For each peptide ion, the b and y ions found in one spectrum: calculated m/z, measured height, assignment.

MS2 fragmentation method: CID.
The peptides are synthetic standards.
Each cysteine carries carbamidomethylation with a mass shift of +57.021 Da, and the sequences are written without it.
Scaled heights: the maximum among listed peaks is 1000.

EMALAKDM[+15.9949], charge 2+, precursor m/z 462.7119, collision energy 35
- MZ=166.053|INT=60 "y1"
- MZ=261.090|INT=50 "b2"
- MZ=281.080|INT=60 "y2"
- MZ=297.152|INT=50 "y5++"
- MZ=332.127|INT=40 "b3"
- MZ=332.670|INT=90 "y6++"
- MZ=380.189|INT=20 "b7++"
- MZ=398.191|INT=30 "y7++"
- MZ=409.175|INT=590 "y3"
- MZ=445.212|INT=150 "b4"
- MZ=480.212|INT=1000 "y4"
- MZ=516.249|INT=20 "b5"
- MZ=593.296|INT=150 "y5"
- MZ=644.344|INT=20 "b6"
- MZ=664.333|INT=160 "y6"
- MZ=759.371|INT=30 "b7"

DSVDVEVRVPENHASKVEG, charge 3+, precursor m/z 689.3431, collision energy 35
- MZ=203.066|INT=10 "b2"
- MZ=216.626|INT=10 "y4++"
- MZ=260.142|INT=10 "y5++"
- MZ=302.135|INT=30 "b3"
- MZ=304.150|INT=20 "y3"
- MZ=364.190|INT=30 "y7++"
- MZ=417.162|INT=90 "b4"
- MZ=421.212|INT=60 "y8++"
- MZ=432.245|INT=30 "y4"
- MZ=450.725|INT=40 "b8++"
- MZ=485.733|INT=90 "y9++"
- MZ=500.259|INT=50 "b9++"
- MZ=516.230|INT=70 "b5"
- MZ=519.277|INT=90 "y5"
- MZ=534.259|INT=130 "y10++"
- MZ=548.785|INT=20 "b10++"
- MZ=583.794|INT=60 "y11++"
- MZ=590.314|INT=130 "y6"
- MZ=613.307|INT=80 "b11++"
- MZ=645.273|INT=120 "b6"
- MZ=661.844|INT=320 "y12++"
- MZ=670.328|INT=130 "b12++"
- MZ=711.378|INT=220 "y13++"
- MZ=727.373|INT=50 "y7"
- MZ=738.857|INT=160 "b13++"
- MZ=744.341|INT=30 "b7"
- MZ=774.376|INT=70 "b14++"
- MZ=775.900|INT=270 "y14++"
- MZ=817.892|INT=20 "b15++"
- MZ=825.434|INT=340 "y15++"
- MZ=841.416|INT=40 "y8"
- MZ=881.940|INT=60 "b16++"
- MZ=882.947|INT=1000 "y16++"
- MZ=900.442|INT=60 "b8"
- MZ=931.474|INT=110 "b17++"
- MZ=932.482|INT=270 "y17++"
- MZ=970.459|INT=30 "y9"
- MZ=975.998|INT=10 "y18++"
- MZ=999.511|INT=60 "b9"
- MZ=1067.512|INT=40 "y10"
- MZ=1225.606|INT=30 "b11"
- MZ=1339.649|INT=20 "b12"

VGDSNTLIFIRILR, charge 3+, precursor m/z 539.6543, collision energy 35
- MZ=157.097|INT=10 "b2"
- MZ=272.124|INT=30 "b3"
- MZ=359.156|INT=20 "b4"
- MZ=409.274|INT=50 "y6++"
- MZ=465.816|INT=70 "y7++"
- MZ=473.199|INT=20 "b5"
- MZ=522.358|INT=170 "y8++"
- MZ=557.388|INT=10 "y4"
- MZ=572.882|INT=120 "y9++"
- MZ=574.247|INT=20 "b6"
- MZ=629.903|INT=80 "y10++"
- MZ=665.380|INT=20 "b12++"
- MZ=673.419|INT=280 "y11++"
- MZ=687.331|INT=20 "b7"
- MZ=721.922|INT=80 "b13++"
- MZ=730.933|INT=350 "y12++"
- MZ=759.444|INT=1000 "y13++"

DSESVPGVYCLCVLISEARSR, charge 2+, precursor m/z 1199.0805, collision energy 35
- MZ=489.289|INT=20 "y4"
- MZ=931.532|INT=60 "y8"
- MZ=940.479|INT=150 "y16++"
- MZ=990.014|INT=20 "y17++"
- MZ=1030.600|INT=10 "y9"
- MZ=1033.530|INT=110 "y18++"
- MZ=1098.051|INT=20 "y19++"
- MZ=1141.567|INT=1000 "y20++"
- MZ=1190.631|INT=40 "y10"
- MZ=1879.952|INT=20 "y16"

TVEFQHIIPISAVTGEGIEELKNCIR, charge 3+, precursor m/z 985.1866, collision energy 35
- MZ=330.166|INT=20 "b3"
- MZ=448.234|INT=40 "y3"
- MZ=466.753|INT=10 "y7++"
- MZ=477.234|INT=30 "b4"
- MZ=484.764|INT=20 "b8++"
- MZ=531.274|INT=30 "y8++"
- MZ=533.290|INT=10 "b9++"
- MZ=562.277|INT=220 "y4"
- MZ=587.816|INT=50 "y9++"
- MZ=589.832|INT=20 "b10++"
- MZ=605.293|INT=20 "b5"
- MZ=616.327|INT=90 "y10++"
- MZ=633.348|INT=10 "b11++"
- MZ=668.867|INT=20 "b12++"
- MZ=680.848|INT=30 "y11++"
- MZ=690.372|INT=150 "y5"
- MZ=709.359|INT=50 "y12++"
- MZ=718.401|INT=20 "b13++"
- MZ=742.352|INT=190 "b6"
- MZ=759.883|INT=90 "y13++"
- MZ=768.925|INT=50 "b14++"
- MZ=797.435|INT=20 "b15++"
- MZ=803.456|INT=150 "y6"
- MZ=809.417|INT=50 "y14++"
- MZ=844.935|INT=30 "y15++"
- MZ=855.436|INT=350 "b7"
- MZ=861.957|INT=30 "b16++"
- MZ=888.451|INT=120 "y16++"
- MZ=890.467|INT=30 "b17++"
- MZ=932.498|INT=180 "y7"
- MZ=944.993|INT=20 "y17++"
- MZ=947.009|INT=30 "b18++"
- MZ=968.520|INT=440 "b8"
- MZ=993.520|INT=330 "y18++"
- MZ=1011.531|INT=20 "b19++"
- MZ=1050.062|INT=1000 "y19++"
- MZ=1061.541|INT=250 "y8"
- MZ=1065.573|INT=10 "b9"
- MZ=1076.052|INT=20 "b20++"
- MZ=1106.604|INT=520 "y20++"
- MZ=1132.594|INT=30 "b21++"
- MZ=1175.133|INT=780 "y21++"
- MZ=1178.657|INT=60 "b10"
- MZ=1196.642|INT=20 "b22++"
- MZ=1231.646|INT=280 "y10"
- MZ=1239.163|INT=40 "y22++"
- MZ=1253.663|INT=30 "b23++"
- MZ=1265.689|INT=20 "b11"
- MZ=1312.697|INT=50 "y23++"
- MZ=1333.678|INT=30 "b24++"
- MZ=1336.726|INT=40 "b12"
- MZ=1360.689|INT=50 "y11"
- MZ=1377.218|INT=20 "y24++"
- MZ=1417.710|INT=150 "y12"
- MZ=1435.794|INT=70 "b13"
- MZ=1518.758|INT=170 "y13"
- MZ=1536.842|INT=20 "b14"
- MZ=1593.864|INT=10 "b15"
- MZ=1617.827|INT=30 "y14"
- MZ=1688.864|INT=10 "y15"
- MZ=1722.906|INT=40 "b16"
- MZ=1775.896|INT=10 "y16"
- MZ=1893.012|INT=10 "b18"
- MZ=1986.032|INT=20 "y18"

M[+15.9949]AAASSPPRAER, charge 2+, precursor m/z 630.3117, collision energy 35
- MZ=219.080|INT=147 "b2"
- MZ=290.117|INT=267 "b3"
- MZ=304.162|INT=53 "y2"
- MZ=361.154|INT=120 "b4"
- MZ=363.206|INT=173 "y6++"
- MZ=375.199|INT=187 "y3"
- MZ=406.722|INT=240 "y7++"
- MZ=448.186|INT=13 "b5"
- MZ=450.238|INT=93 "y8++"
- MZ=485.757|INT=160 "y9++"
- MZ=521.275|INT=173 "y10++"
- MZ=535.218|INT=107 "b6"
- MZ=556.794|INT=93 "y11++"
- MZ=725.405|INT=480 "y6"
- MZ=812.437|INT=147 "y7"
- MZ=885.425|INT=133 "b9"
- MZ=899.469|INT=133 "y8"
- MZ=956.462|INT=27 "b10"
- MZ=970.506|INT=67 "y9"
- MZ=1041.544|INT=67 "y10"
- MZ=1085.504|INT=1000 "b11"

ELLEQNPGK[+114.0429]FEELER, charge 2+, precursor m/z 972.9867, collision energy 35
- MZ=304.162|INT=20 "y2"
- MZ=356.218|INT=20 "b3"
- MZ=417.246|INT=80 "y3"
- MZ=485.261|INT=60 "b4"
- MZ=546.288|INT=120 "y4"
- MZ=561.283|INT=10 "y8++"
- MZ=609.809|INT=110 "y9++"
- MZ=613.319|INT=40 "b5"
- MZ=666.831|INT=20 "y10++"
- MZ=675.331|INT=160 "y5"
- MZ=727.362|INT=100 "b6"
- MZ=730.860|INT=50 "y11++"
- MZ=795.381|INT=140 "y12++"
- MZ=822.399|INT=470 "y6"
- MZ=824.415|INT=40 "b7"
- MZ=851.923|INT=110 "y13++"
- MZ=881.436|INT=30 "b8"
- MZ=908.465|INT=40 "y14++"
- MZ=1064.537|INT=60 "y7"
- MZ=1121.559|INT=80 "y8"
- MZ=1123.574|INT=90 "b9"
- MZ=1218.611|INT=1000 "y9"
- MZ=1270.643|INT=30 "b10"
- MZ=1332.654|INT=310 "y10"
- MZ=1399.685|INT=30 "b11"
- MZ=1460.713|INT=80 "y11"
- MZ=1528.728|INT=30 "b12"
- MZ=1589.755|INT=30 "y12"
- MZ=1641.812|INT=20 "b13"
- MZ=1770.854|INT=30 "b14"